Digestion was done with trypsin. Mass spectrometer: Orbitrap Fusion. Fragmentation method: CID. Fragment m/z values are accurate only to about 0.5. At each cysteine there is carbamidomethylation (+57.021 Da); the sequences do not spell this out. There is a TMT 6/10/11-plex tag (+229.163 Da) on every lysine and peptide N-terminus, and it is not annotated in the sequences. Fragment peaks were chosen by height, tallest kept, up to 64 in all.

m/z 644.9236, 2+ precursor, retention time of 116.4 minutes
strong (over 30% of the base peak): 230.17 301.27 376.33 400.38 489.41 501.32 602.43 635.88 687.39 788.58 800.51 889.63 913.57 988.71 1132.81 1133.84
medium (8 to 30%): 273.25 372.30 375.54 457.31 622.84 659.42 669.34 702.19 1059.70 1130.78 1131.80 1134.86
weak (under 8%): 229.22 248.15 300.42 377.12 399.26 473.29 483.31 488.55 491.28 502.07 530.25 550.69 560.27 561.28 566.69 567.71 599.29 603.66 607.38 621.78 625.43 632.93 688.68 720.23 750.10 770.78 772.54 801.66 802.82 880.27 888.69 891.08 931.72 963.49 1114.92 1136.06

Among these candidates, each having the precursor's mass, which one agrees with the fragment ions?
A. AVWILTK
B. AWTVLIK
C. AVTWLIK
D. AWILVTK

Pick C, AVTWLIK. Matched b and y ion counts: 6 for A, 9 for B, 12 for C and 5 for D.

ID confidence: 99%
Fragment assignments:
  273.25 a(1)
  301.27 b(1)
  372.30 a(2)
  376.33 y(1)
  400.38 b(2)
  473.29 a(3)
  483.31 b(3)-H2O
  489.41 y(2)
  501.32 b(3)
  602.43 y(3)
  635.88 p-H2O++
  659.42 a(4)
  669.34 b(4)-H2O
  687.39 b(4)
  772.54 a(5)
  788.58 y(4)
  800.51 b(5)
  801.66 b(5) iso1
  889.63 y(5)
  913.57 b(6)
  988.71 y(6)